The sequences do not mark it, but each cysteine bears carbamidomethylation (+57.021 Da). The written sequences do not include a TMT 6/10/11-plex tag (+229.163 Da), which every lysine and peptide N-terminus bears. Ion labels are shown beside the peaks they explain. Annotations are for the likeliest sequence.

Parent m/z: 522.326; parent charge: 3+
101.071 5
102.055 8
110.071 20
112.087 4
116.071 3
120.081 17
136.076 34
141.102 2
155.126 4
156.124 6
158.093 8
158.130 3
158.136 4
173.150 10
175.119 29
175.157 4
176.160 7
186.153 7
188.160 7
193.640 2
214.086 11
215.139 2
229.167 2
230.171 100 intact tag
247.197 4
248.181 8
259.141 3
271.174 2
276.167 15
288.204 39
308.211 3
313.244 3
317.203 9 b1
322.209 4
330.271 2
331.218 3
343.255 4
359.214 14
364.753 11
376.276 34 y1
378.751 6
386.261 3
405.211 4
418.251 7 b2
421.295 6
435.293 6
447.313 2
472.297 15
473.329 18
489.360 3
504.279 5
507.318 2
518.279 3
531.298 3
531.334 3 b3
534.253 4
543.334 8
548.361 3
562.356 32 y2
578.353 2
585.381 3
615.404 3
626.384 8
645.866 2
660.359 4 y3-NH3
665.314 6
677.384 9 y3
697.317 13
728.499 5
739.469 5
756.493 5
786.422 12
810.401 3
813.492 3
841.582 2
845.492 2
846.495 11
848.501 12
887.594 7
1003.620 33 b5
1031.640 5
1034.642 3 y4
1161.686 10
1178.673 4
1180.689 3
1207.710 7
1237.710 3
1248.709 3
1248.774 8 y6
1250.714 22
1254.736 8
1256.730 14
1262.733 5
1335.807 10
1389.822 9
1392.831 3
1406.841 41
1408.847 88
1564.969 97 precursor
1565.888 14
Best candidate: STLKDWK
Confidence: 90%
Calculated monoisotopic mass: 1563.9593 Da; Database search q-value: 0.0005; Neutral mass: 1563.956 Da; Order taken from the database: none

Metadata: This one is from Homo sapiens. Experimental condition: strain: iPSC line with NKX2-1 GFP and SFTPC tdTomato reporters; material: iPSC-derived alveolar epithelial type 2 cells; genotype: doxycycline-inducible KRAS G12D in AAVS1; extract: whole proteome; tmt mix: doxycycline vs vehicle. Proteins were proteolysed with trypsin. For these measurements the instrument was Q Exactive HF-X. Where isotope peaks gave a fragment's charge, it was converted to its singly charged m/z.